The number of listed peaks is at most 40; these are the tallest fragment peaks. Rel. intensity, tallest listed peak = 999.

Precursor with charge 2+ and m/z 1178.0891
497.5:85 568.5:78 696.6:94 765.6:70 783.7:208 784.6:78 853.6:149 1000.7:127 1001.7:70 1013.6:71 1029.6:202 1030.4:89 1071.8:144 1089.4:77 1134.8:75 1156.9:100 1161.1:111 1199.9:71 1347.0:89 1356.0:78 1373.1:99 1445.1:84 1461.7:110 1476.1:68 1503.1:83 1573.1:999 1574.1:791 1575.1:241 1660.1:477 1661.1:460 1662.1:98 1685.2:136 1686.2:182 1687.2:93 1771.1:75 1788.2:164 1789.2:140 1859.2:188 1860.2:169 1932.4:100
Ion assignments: 853.6 y7, 1000.7 y8, 1071.8 y9, 1199.9 y10, 1347.0 y11, 1476.1 y12, 1573.1 y13, 1660.1 y14, 1788.2 y15, 1859.2 y16, 497.5 b6, 568.5 b7, 696.6 b8, 783.7 b9, 1156.9 b12, 1356.0 b14, 1503.1 b15, 1771.1 y15-NH3, 1685.2 b17-H2O, 1686.2 b17-NH3, 784.6 b9 13C, 1001.7 y8 13C, 1661.1 y14 13C, 1687.2 b17-NH3 13C, 1789.2 y15 13C, 1860.2 y16 13C
Top candidate: AIAAAVAQSPEFQAFAEDIFMK
P(correct): 99%
Could also be: none found
Elemental formula: C108H163N25O32S | Precursor error: +0.8 ppm | Explained intensity: 67% | Bond coverage: 10 of 21 | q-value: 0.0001 | Stretches of unproven order: A1-V6, A16-K22

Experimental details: This sample is of Selaginella moellendorffii origin. Conditions of this sample: run type: fraction series; material: green tissue; extract: native protein extract, size exclusion chromatography; fraction: SEC fraction 26. enzyme=trypsin. Instrument used: Orbitrap Fusion Lumos. Expect fragment mass errors of up to 0.5 m/z.